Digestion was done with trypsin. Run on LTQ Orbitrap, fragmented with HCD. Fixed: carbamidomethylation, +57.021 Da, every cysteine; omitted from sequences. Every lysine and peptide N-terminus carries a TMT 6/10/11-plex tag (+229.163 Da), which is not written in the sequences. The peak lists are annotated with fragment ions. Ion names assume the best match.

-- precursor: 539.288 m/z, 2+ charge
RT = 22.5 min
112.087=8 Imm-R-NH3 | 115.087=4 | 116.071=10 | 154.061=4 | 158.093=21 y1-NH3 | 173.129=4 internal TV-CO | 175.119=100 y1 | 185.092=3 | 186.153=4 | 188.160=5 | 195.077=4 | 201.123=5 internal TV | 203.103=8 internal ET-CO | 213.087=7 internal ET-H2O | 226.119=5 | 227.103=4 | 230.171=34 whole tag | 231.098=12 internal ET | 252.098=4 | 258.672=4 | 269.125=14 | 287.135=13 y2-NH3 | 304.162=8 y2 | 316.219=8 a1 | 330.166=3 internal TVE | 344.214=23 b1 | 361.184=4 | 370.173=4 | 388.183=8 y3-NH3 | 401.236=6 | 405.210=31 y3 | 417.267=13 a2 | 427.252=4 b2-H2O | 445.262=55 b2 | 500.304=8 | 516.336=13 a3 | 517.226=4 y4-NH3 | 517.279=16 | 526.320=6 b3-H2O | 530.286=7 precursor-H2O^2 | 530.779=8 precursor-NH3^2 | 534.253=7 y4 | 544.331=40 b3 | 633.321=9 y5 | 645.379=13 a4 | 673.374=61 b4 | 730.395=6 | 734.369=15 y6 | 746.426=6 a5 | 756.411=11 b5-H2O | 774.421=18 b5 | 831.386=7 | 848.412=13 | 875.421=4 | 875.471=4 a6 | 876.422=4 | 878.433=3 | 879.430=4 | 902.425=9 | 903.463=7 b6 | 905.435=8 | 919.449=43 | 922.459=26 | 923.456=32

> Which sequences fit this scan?
NTVETER 99%

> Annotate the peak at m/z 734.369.
The peak at m/z 734.369 belongs to y6, i.e. the last 6 residues (TVETER), charge 1+.

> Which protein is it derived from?
Golgin subfamily B member 1 (GOLGB1, Q14789, Homo sapiens), residues 308 to 314.

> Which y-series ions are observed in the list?
y1, y2, y3, y4, y5 and y6.